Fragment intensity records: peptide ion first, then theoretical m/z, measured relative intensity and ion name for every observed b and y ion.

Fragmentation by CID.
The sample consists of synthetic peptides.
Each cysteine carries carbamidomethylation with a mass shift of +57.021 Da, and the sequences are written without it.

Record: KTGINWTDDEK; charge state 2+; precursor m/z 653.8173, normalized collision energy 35
230.150 3 b2
276.155 31 y2
287.171 1 b3
304.132 1 y5++
391.182 21 y3
397.172 1 y6++
400.255 4 b4
401.216 1 b7++
454.193 1 y7++
458.730 1 b8++
506.209 5 y4
510.735 1 y8++
514.298 2 b5
516.243 1 b9++
539.246 1 y9++
580.765 1 b10++
589.770 6 y10++
607.257 14 y5
700.378 7 b6
793.336 13 y6
801.425 4 b7
907.379 27 y7
916.452 37 b8
1020.463 4 y8
1031.479 100 b9
1077.485 27 y9
1160.522 26 b10
1178.532 53 y10

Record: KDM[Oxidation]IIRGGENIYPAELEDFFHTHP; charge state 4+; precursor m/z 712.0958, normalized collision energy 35
213.440 1 y5+++
244.129 3 b2
246.122 1 y4++
253.130 3 y2
262.462 1 y6+++
277.490 1 b7+++
296.497 1 b8+++
309.170 1 b5++
319.656 2 y5++
339.511 2 b9+++
354.177 7 y3
381.514 2 y9+++
387.221 2 b6++
391.165 1 b3
393.190 7 y6++
415.220 2 b11+++
424.528 1 y10+++
444.242 4 b8++
448.207 1 y11+++
450.704 6 y7++
469.575 4 b12+++
480.558 4 y12+++
491.236 9 y4
504.249 4 b4
515.225 7 y8++
525.605 4 b14+++
568.619 4 b15+++
571.767 10 y9++
572.607 10 y14+++
606.314 6 b16+++
610.621 14 y15+++
617.333 9 b5
622.327 48 b11++
636.288 10 y10++
638.305 27 y5
649.328 13 b17+++
653.635 14 y16+++
671.807 20 y11++
672.643 29 y17+++
687.670 18 b18+++
703.858 66 b12++
720.333 9 y12++
736.693 6 b19+++
743.684 6 y19+++
752.385 8 b13++
773.434 6 b6
781.378 8 y20+++
785.373 15 y6
785.716 15 b20+++
787.903 24 b14++
801.865 12 y13++
830.455 5 b7
831.402 25 b21+++
852.425 100 b15++
868.085 21 y22+++
887.477 7 b8
900.400 33 y7
906.427 50 y23+++
908.967 18 b16++
915.428 10 y15++
973.488 16 b17++
979.950 11 y16++
1008.460 3 y17++
1016.519 4 b9
1029.443 16 y8
1031.001 23 b18++
1036.971 2 y18++
1104.536 10 b19++
1130.562 3 b10
1142.526 5 y9
1171.564 1 y20++
1178.070 11 b20++
1243.646 3 b11
1246.599 3 b21++
1271.569 2 y10
1301.623 1 y22++
1342.606 4 y11
1359.137 1 y23++
1365.653 1 b23++
1406.710 5 b12
1439.659 3 y12
1503.762 1 b13
1602.722 1 y13
1703.842 1 b15
1715.806 1 y14

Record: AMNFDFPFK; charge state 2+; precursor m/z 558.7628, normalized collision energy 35
203.085 14 b2
294.181 2 y2
317.128 8 b3
327.168 1 y5++
391.234 22 y3
400.703 1 y6++
457.724 16 y7++
464.196 8 b4
523.244 11 y8++
538.302 19 y4
579.223 9 b5
653.329 26 y5
726.292 10 b6
800.398 27 y6
823.344 2 b7
914.441 100 y7
970.413 4 b8
1045.481 1 y8

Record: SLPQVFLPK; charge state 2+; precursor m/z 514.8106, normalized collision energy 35
147.113 1 y1
201.123 3 b2
244.166 2 y2
298.176 1 b3
357.250 2 y3
414.753 100 y7++
426.235 1 b4
471.295 1 y8++
504.318 1 y4
525.303 1 b5
603.386 1 y5
672.372 2 b6
731.445 1 y6
785.456 2 b7
828.498 13 y7
882.508 1 b8

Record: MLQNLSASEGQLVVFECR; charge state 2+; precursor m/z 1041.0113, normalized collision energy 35
335.150 13 y2
373.190 1 b3
464.192 15 y3
487.233 2 b4
554.284 1 y9++
600.317 11 b5
611.261 95 y4
662.322 1 y11++
687.349 5 b6
710.329 100 y5
741.356 8 y13++
758.387 9 b7
809.397 38 y6
845.419 6 b8
854.920 1 y15++
922.482 27 y7
974.461 11 b9
975.491 6 y17++
1050.540 8 y8
1107.562 49 y9
1159.541 12 b11
1236.604 22 y10
1272.625 20 b12
1323.636 49 y11
1371.694 45 b13
1394.673 26 y12
1470.762 47 b14
1481.705 43 y13
1594.789 5 y14
1617.830 12 b15
1708.832 6 y15
1746.873 5 b16
1906.904 2 b17

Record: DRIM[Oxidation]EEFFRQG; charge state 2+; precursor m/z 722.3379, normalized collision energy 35
204.098 1 y2
272.135 3 b2
331.152 1 b5++
360.199 2 y3
385.219 2 b3
392.193 1 y6++
456.714 1 y7++
469.208 1 b7++
507.267 3 y4
530.232 1 y8++
532.255 2 b4
542.742 1 b8++
586.774 1 y9++
620.793 21 b9++
654.336 18 y5
661.297 11 b5
664.824 100 y10++
684.822 9 b10++
783.378 12 y6
790.340 10 b6
912.421 5 y7
937.408 6 b7
1059.456 3 y8
1084.477 5 b8
1172.541 3 y9
1240.578 1 b9
1368.636 1 b10

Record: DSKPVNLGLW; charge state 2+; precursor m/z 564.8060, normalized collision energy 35
203.066 1 b2
205.097 33 y1
264.145 1 b5++
318.181 6 y2
321.166 1 b6++
331.161 6 b3
375.203 7 y3
377.708 1 b7++
406.219 2 b8++
428.214 1 b4
462.761 9 b9++
463.777 3 y8++
488.287 8 y4
507.293 3 y9++
527.282 11 b5
602.330 9 y5
641.325 7 b6
701.398 1 y6
754.409 17 b7
798.451 31 y7
811.431 14 b8
924.515 100 b9
926.546 7 y8
1013.578 1 y9

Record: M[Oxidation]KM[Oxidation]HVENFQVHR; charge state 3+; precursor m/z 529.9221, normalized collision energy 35
156.593 1 y2++
175.119 22 y1
206.127 1 y3++
212.090 4 b3++
270.156 5 y4++
276.138 8 b2
280.620 2 b4++
312.178 19 y2
330.154 18 b5++
343.690 12 y5++
394.675 23 b6++
400.712 28 y6++
411.246 49 y3
423.173 5 b3
451.697 23 b7++
465.233 21 y7++
514.767 100 y8++
539.305 33 y4
560.232 18 b4
583.297 28 y9++
589.260 28 b9++
638.794 11 b10++
656.814 27 y10++
659.300 16 b5
686.373 28 y5
707.324 38 b11++
720.862 9 y11++
788.343 9 b6
800.416 23 y6
902.386 10 b7
929.459 22 y7
1028.527 2 y8
1049.454 1 b8
1165.586 1 y9
1177.513 1 b9
1276.581 1 b10

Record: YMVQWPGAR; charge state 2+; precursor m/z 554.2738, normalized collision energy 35
175.119 3 y1
200.619 1 y4++
246.156 1 y2
293.658 1 y5++
295.111 54 b2
303.178 5 y3
357.688 2 y6++
394.180 21 b3
400.230 74 y4
407.222 23 y7++
472.742 3 y8++
522.238 26 b4
586.310 80 y5
708.317 38 b5
714.368 72 y6
805.370 6 b6
813.437 100 y7
862.392 1 b7
933.429 4 b8
944.477 3 y8